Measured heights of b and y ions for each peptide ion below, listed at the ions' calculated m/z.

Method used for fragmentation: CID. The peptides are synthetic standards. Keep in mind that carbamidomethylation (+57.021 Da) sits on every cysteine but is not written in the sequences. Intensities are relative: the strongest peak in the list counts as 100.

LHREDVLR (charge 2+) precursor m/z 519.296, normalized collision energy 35
[175.119,74%] <y1>
[251.150,17%] <b2>
[268.651,1%] <b4 2+>
[288.203,5%] <y2>
[316.174,3%] <y5 2+>
[326.164,3%] <b5 2+>
[375.698,14%] <b6 2+>
[387.271,95%] <y3>
[394.225,14%] <y6 2+>
[407.251,10%] <b3>
[432.240,15%] <b7 2+>
[462.754,35%] <y7 2+>
[502.298,59%] <y4>
[536.294,16%] <b4>
[631.341,23%] <y5>
[651.321,100%] <b5>
[750.389,20%] <b6>
[787.442,5%] <y6>
[863.473,93%] <b7>
[924.501,2%] <y7>

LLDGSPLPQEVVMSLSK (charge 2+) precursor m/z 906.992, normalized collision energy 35
[342.202,2%] <b3>
[347.229,3%] <y3>
[399.224,2%] <b4>
[434.261,9%] <y4>
[446.744,1%] <y8 2+>
[486.256,5%] <b5>
[559.300,12%] <y10 2+>
[565.301,17%] <y5>
[583.309,5%] <b6>
[664.368,23%] <y12 2+>
[664.370,23%] <y6>
[696.393,17%] <b7>
[736.395,3%] <y14 2+>
[763.438,9%] <y7>
[793.445,10%] <b8>
[793.908,10%] <y15 2+>
[850.450,13%] <y16 2+>
[892.481,4%] <y8>
[921.504,1%] <b9>
[1020.539,2%] <y9>
[1050.547,5%] <b10>
[1117.592,100%] <y10>
[1149.615,9%] <b11>
[1230.676,10%] <y11>
[1248.683,8%] <b12>
[1327.729,34%] <y12>
[1379.724,5%] <b13>
[1414.761,1%] <y13>
[1466.756,4%] <b14>
[1471.782,1%] <y14>
[1579.840,4%] <b15>
[1586.809,1%] <y15>
[1666.872,4%] <b16>
[1699.894,1%] <y16>

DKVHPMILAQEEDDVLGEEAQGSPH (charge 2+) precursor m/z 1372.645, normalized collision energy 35
[397.183,3%] <y4>
[480.257,24%] <b4>
[525.242,5%] <y5>
[577.309,1%] <b5>
[596.279,22%] <y6>
[677.299,1%] <y13 2+>
[696.353,1%] <b12 2+>
[708.350,9%] <b6>
[725.321,22%] <y7>
[806.342,1%] <y15 2+>
[811.380,1%] <b14 2+>
[821.434,21%] <b7>
[854.364,10%] <y8>
[860.914,1%] <b15 2+>
[870.371,1%] <y16 2+>
[911.385,58%] <y9>
[917.456,7%] <b16 2+>
[934.518,25%] <b8>
[962.432,1%] <y18 2+>
[1005.555,21%] <b9>
[1010.488,2%] <b18 2+>
[1018.974,2%] <y19 2+>
[1024.469,42%] <y10>
[1075.010,5%] <b19 2+>
[1084.494,3%] <y20 2+>
[1110.528,5%] <b20 2+>
[1123.538,75%] <y11>
[1133.021,7%] <y21 2+>
[1133.614,33%] <b10>
[1174.557,13%] <b21 2+>
[1203.068,20%] <b22 2+>
[1238.565,100%] <y12>
[1262.656,26%] <b11>
[1295.110,26%] <b24 2+>
[1353.592,11%] <y13>
[1391.699,22%] <b12>
[1482.634,17%] <y14>
[1506.726,70%] <b13>
[1611.677,18%] <y15>
[1621.753,58%] <b14>
[1720.821,31%] <b15>
[1739.735,5%] <y16>
[1810.773,31%] <y17>
[1833.905,41%] <b16>
[1890.927,7%] <b17>
[1923.857,25%] <y18>

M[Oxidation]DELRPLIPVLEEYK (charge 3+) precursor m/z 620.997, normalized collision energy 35
[263.070,2%] <b2>
[284.634,1%] <y4 2+>
[310.176,7%] <y2>
[331.152,1%] <b5 2+>
[341.176,1%] <y5 2+>
[379.679,1%] <b6 2+>
[390.711,1%] <y6 2+>
[392.112,2%] <b3>
[436.221,13%] <b7 2+>
[439.219,100%] <y3>
[439.237,100%] <y7 2+>
[492.763,60%] <b8 2+>
[495.779,2%] <y8 2+>
[505.196,1%] <b4>
[541.289,4%] <b9 2+>
[552.321,1%] <y9 2+>
[568.261,7%] <y4>
[590.823,4%] <b10 2+>
[600.847,2%] <y10 2+>
[647.365,1%] <b11 2+>
[661.297,3%] <b5>
[678.898,3%] <y11 2+>
[681.345,15%] <y5>
[711.887,1%] <b12 2+>
[735.440,9%] <y12 2+>
[758.350,1%] <b6>
[776.408,2%] <b13 2+>
[780.414,5%] <y6>
[799.961,8%] <y13 2+>
[857.475,3%] <y14 2+>
[857.940,3%] <b14 2+>
[871.434,16%] <b7>
[877.467,60%] <y7>
[984.518,45%] <b8>
[990.551,1%] <y8>
[1103.635,1%] <y9>
[1180.639,1%] <b10>
[1200.688,1%] <y10>
[1293.724,1%] <b11>

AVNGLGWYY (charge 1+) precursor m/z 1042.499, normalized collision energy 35
[342.177,1%] <b4>
[345.145,2%] <y2>
[455.261,7%] <b5>
[512.283,4%] <b6>
[531.224,2%] <y3>
[588.245,4%] <y4>
[698.362,45%] <b7>
[701.329,5%] <y5>
[758.351,11%] <y6>
[861.425,100%] <b8>
[872.394,31%] <y7>
[971.462,1%] <y8>

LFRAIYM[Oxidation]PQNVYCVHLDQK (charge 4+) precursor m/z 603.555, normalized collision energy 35
[214.119,1%] <y5 3+>
[247.141,1%] <y6 3+>
[261.160,2%] <b2>
[275.171,4%] <y2>
[301.195,1%] <b5 2+>
[320.674,1%] <y5 2+>
[370.208,1%] <y6 2+>
[382.726,2%] <b6 2+>
[390.198,1%] <y3>
[417.261,1%] <b3>
[425.877,1%] <y10 3+>
[450.224,1%] <y7 2+>
[456.244,25%] <b7 2+>
[488.298,3%] <b4>
[500.914,40%] <y12 3+>
[503.282,1%] <y4>
[531.755,10%] <y8 2+>
[549.925,6%] <y13 3+>
[568.800,10%] <b9 2+>
[581.290,7%] <y9 2+>
[625.821,3%] <b10 2+>
[636.980,1%] <b15 3+>
[638.311,19%] <y10 2+>
[640.341,1%] <y5>
[641.975,1%] <y15 3+>
[665.654,2%] <y16 3+>
[674.674,1%] <b16 3+>
[675.355,8%] <b11 2+>
[702.340,1%] <y11 2+>
[713.017,8%] <b17 3+>
[717.687,3%] <y17 3+>
[739.410,1%] <y6>
[750.867,100%] <y12 2+>
[756.887,2%] <b12 2+>
[764.445,5%] <b6>
[766.710,3%] <y18 3+>
[824.385,3%] <y13 2+>
[836.902,5%] <b13 2+>
[886.437,1%] <b14 2+>
[899.440,1%] <y7>
[905.916,1%] <y14 2+>
[911.481,18%] <b7>
[962.458,1%] <y15 2+>
[1008.534,1%] <b8>
[1011.508,1%] <b16 2+>
[1062.504,1%] <y8>
[1136.592,1%] <b9>
[1161.572,1%] <y9>
[1275.615,1%] <y10>
[1349.703,1%] <b11>

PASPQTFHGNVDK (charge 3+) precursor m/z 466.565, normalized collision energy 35
[147.113,5%] <y1>
[169.097,17%] <b2>
[181.108,1%] <y3 2+>
[238.129,1%] <y4 2+>
[256.129,11%] <b3>
[262.140,4%] <y2>
[266.640,1%] <y5 2+>
[335.169,15%] <y6 2+>
[353.182,1%] <b4>
[361.208,2%] <y3>
[408.704,4%] <y7 2+>
[433.711,9%] <b8 2+>
[459.227,7%] <y8 2+>
[462.222,1%] <b9 2+>
[475.251,2%] <y4>
[481.241,3%] <b5>
[519.244,4%] <b10 2+>
[523.257,5%] <y9 2+>
[532.273,16%] <y5>
[568.778,5%] <b11 2+>
[571.783,45%] <y10 2+>
[582.288,6%] <b6>
[615.299,100%] <y11 2+>
[626.291,36%] <b12 2+>
[650.818,61%] <y12 2+>
[669.331,20%] <y6>
[729.357,4%] <b7>
[816.400,4%] <y7>
[866.416,1%] <b8>
[917.448,5%] <y8>
[923.437,1%] <b9>
[1037.480,1%] <b10>
[1045.506,1%] <y9>
[1136.548,1%] <b11>
[1142.559,1%] <y10>

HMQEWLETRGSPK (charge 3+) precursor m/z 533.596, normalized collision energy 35
[166.102,1%] <y3 2+>
[199.086,1%] <b3 2+>
[244.166,8%] <y2>
[269.107,25%] <b2>
[323.188,30%] <y6 2+>
[331.198,1%] <y3>
[356.647,5%] <b5 2+>
[387.709,3%] <y7 2+>
[388.219,3%] <y4>
[397.165,3%] <b3>
[413.189,2%] <b6 2+>
[444.251,6%] <y8 2+>
[477.711,2%] <b7 2+>
[526.208,20%] <b4>
[537.291,1%] <y9 2+>
[544.320,1%] <y5>
[601.812,11%] <y10 2+>
[606.285,7%] <b9 2+>
[634.796,4%] <b10 2+>
[645.368,10%] <y6>
[665.841,78%] <y11 2+>
[678.312,59%] <b11 2+>
[712.287,19%] <b5>
[726.838,15%] <b12 2+>
[731.361,100%] <y12 2+>
[774.410,14%] <y7>
[825.371,6%] <b6>
[887.495,6%] <y8>
[954.414,14%] <b7>
[1055.462,1%] <b8>
[1073.574,2%] <y9>
[1202.616,2%] <y10>
[1211.563,1%] <b9>
[1268.584,1%] <b10>
[1355.616,1%] <b11>

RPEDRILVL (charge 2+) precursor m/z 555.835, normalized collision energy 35
[231.170,7%] <y2>
[249.619,1%] <b4 2+>
[254.161,20%] <b2>
[327.670,27%] <b5 2+>
[344.254,1%] <y3>
[383.204,30%] <b3>
[384.212,17%] <b6 2+>
[429.258,1%] <y7 2+>
[440.754,64%] <b7 2+>
[457.338,1%] <y4>
[477.785,14%] <y8 2+>
[490.288,70%] <b8 2+>
[498.231,87%] <b4>
[613.440,100%] <y5>
[654.332,3%] <b5>
[728.466,52%] <y6>
[857.509,19%] <y7>
[880.500,2%] <b7>
[954.562,58%] <y8>
[979.568,2%] <b8>

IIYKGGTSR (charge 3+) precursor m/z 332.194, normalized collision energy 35
[175.119,1%] <y1>
[182.103,1%] <y3 2+>
[210.614,1%] <y4 2+>
[227.175,12%] <b2>
[259.670,1%] <b4 2+>
[262.151,1%] <y2>
[288.181,1%] <b5 2+>
[303.172,1%] <y6 2+>
[316.692,3%] <b6 2+>
[363.199,1%] <y3>
[367.216,1%] <b7 2+>
[384.704,100%] <y7 2+>
[390.239,1%] <b3>
[410.732,1%] <b8 2+>
[420.220,1%] <y4>
[441.246,31%] <y8 2+>
[477.242,4%] <y5>
[518.334,1%] <b4>
[575.355,1%] <b5>
[605.337,1%] <y6>
[632.377,1%] <b6>
[768.400,1%] <y7>

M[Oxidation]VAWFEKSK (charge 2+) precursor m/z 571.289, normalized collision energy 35
[234.145,10%] <y2>
[246.145,1%] <y4 2+>
[247.111,28%] <b2>
[318.148,38%] <b3>
[362.240,14%] <y3>
[412.719,2%] <y6 2+>
[448.237,12%] <y7 2+>
[454.720,1%] <b7 2+>
[491.282,15%] <y4>
[497.771,2%] <y8 2+>
[498.236,2%] <b8 2+>
[504.228,12%] <b4>
[638.351,45%] <y5>
[651.296,6%] <b5>
[780.339,11%] <b6>
[824.430,74%] <y6>
[895.467,100%] <y7>
[908.433,4%] <b7>
[994.536,4%] <y8>
[995.466,9%] <b8>